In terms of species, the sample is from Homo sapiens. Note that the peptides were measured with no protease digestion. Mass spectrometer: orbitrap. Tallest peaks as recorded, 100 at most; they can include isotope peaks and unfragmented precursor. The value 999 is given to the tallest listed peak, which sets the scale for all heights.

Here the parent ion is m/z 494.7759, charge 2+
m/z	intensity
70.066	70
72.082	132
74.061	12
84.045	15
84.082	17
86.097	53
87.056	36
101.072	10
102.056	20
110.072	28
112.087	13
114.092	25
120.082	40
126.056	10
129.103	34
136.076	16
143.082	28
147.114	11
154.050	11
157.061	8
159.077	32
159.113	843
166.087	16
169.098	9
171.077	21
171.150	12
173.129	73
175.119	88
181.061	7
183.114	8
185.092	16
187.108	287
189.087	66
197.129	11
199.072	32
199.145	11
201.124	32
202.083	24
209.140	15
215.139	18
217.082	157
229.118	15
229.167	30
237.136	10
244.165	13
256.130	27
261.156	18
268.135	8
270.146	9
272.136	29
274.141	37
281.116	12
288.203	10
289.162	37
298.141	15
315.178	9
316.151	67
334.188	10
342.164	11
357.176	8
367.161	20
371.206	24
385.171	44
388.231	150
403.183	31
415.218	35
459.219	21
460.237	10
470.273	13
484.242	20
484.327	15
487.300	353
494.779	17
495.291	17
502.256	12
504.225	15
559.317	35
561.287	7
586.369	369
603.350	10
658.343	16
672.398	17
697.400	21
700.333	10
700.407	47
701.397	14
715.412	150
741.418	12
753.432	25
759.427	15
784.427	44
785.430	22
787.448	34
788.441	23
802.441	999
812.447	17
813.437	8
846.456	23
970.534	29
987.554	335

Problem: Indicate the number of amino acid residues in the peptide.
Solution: 9 residues in total.

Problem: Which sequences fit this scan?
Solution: SVSEVVVNR (secure)

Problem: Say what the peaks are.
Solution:
V immonium: 72.082
E-18 immonium: 84.045
N immonium: 87.056
E immonium: 102.056
R-17 immonium: 112.087
a2: 159.113
b2-18: 169.098
internal-VV-28: 171.150
y1: 175.119
b2: 187.108
internal-SE-28: 189.087
internal-SE-18: 199.072
internal-VV: 199.145
internal-EV-28: 201.124
internal-SE: 217.082
internal-EV: 229.118
b3-18: 256.130
y2-17: 272.136
b3: 274.141
y2: 289.162
internal-VSE-18: 298.141
internal-VSE: 316.151
y3-17: 371.206
b4-18: 385.171
y3: 388.231
b4: 403.183
internal-VSEV: 415.218
y4-17: 470.273
b5-18: 484.242
y4: 487.300
parent^2: 494.779
b5: 502.256
y5: 586.369
y6-18: 697.400
y6: 715.412
y7-18: 784.427
y7-18 iso1: 785.430
y7: 802.441

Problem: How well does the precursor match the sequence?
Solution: Theoretical m/z 494.7747; mass error +2.4 ppm.

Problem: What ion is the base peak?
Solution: The ion y7 gives the peak at m/z 802.441; it corresponds to the last 7 residues (SEVVVNR), charge 1+.

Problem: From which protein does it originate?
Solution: DNA-directed RNA polymerase, mitochondrial (POLRMT, O00411), residues 77 to 85.

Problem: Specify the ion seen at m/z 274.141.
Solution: m/z 274.141: b3, the first 3 residues (SVS), charge 1+.